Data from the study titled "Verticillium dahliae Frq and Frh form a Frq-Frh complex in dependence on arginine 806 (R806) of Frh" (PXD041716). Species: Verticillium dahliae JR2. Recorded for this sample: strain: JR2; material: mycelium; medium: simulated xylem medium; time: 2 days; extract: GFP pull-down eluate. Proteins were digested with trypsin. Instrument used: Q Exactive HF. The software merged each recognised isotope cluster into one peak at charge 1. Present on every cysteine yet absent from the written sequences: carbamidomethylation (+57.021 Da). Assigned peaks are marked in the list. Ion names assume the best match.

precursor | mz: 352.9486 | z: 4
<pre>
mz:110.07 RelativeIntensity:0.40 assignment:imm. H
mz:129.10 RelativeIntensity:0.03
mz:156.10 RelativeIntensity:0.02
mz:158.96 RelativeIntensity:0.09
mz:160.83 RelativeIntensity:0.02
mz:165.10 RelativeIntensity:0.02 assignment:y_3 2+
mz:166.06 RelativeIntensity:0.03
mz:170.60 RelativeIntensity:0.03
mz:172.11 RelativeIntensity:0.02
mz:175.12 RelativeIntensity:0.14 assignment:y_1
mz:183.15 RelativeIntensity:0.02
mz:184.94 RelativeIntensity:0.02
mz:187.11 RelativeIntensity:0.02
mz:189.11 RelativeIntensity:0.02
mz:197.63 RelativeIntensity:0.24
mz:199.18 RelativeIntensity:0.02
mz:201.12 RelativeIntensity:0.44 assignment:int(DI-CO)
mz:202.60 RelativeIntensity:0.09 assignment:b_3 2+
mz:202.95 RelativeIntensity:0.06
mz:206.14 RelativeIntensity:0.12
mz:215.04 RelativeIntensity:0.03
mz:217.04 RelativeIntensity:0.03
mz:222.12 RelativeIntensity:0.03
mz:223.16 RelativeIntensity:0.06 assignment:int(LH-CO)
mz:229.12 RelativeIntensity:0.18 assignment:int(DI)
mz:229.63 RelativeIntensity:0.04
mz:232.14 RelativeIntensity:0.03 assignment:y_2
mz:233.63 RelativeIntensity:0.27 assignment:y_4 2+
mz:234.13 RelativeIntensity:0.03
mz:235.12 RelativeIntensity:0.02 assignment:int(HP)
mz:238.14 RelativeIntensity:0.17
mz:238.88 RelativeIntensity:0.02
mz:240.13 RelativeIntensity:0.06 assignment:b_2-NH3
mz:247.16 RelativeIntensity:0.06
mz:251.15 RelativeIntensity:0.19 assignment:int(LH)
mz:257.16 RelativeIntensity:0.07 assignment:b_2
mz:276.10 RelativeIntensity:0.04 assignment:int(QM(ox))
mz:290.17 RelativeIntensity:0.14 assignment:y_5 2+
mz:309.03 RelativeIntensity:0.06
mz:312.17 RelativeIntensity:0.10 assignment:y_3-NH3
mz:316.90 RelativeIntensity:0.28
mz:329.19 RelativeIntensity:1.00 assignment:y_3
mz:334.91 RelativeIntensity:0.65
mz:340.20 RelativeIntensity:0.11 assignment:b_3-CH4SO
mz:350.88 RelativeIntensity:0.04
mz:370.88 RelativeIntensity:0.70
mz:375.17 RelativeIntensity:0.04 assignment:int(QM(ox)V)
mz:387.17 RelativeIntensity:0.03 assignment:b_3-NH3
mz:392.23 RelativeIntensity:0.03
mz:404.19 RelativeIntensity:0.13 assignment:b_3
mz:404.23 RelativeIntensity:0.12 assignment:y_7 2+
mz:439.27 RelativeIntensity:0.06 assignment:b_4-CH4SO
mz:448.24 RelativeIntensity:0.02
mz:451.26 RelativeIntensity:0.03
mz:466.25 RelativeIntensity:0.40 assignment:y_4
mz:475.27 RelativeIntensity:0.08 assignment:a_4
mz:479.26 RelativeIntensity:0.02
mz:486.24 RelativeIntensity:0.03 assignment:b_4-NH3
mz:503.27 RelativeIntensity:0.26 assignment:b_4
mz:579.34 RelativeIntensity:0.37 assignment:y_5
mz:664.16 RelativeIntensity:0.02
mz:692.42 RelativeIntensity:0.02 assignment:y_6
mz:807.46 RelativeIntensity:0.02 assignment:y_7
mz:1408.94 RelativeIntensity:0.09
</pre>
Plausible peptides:
1) KQM(ox)VVDILHPGR [very strong]
Modifications: oxidation on M3
Mass error: -0.3 ppm
Matched intensity: 61%
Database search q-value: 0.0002
Neutral mass: 1407.765 Da